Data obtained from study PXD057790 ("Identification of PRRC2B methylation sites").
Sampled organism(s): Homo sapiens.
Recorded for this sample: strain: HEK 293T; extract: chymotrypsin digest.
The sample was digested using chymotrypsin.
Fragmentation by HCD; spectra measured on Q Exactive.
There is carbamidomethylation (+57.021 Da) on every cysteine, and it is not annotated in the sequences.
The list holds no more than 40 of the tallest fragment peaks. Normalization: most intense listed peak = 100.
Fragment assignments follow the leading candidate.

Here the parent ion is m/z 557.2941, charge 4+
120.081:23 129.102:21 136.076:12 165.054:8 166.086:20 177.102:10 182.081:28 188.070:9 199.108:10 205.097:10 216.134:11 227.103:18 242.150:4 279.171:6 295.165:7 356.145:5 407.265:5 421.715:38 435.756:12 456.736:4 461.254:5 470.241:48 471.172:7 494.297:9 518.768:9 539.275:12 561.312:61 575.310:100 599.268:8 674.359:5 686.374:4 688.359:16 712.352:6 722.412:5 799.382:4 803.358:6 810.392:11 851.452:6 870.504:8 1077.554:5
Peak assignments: 166.086 is y1, 279.171 is y2, 407.265 is y3, 494.297 is y4, 722.412 is y6, 851.452 is y7, 1077.554 is y9, 539.275 is y9++, 421.715 is b7++, 470.241 is b8++, 518.768 is b9++, 575.310 is b10++, 688.359 is b12++, 810.392 is b14++, 199.108 is int. EP-CO, 216.134 is int. SK, 227.103 is int. EP, 356.145 is int. PEE, 471.172 is int. PEED, 120.081 is imm F
Rank 1: QRQSRGEPPLPEEDLSKLF
Confidence in the match: secure
Competing matches: none found
PTMs: none | Monoisotopic mass: 2225.1440 Da | Precursor error: +1.5 ppm | Share of listed intensity explained: 61% | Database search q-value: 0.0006 | Source protein: Eukaryotic translation initiation factor 3 subunit H (EIF3H, O15372) | Position in protein: 287-305 | Cleavage: one end was not made by the enzyme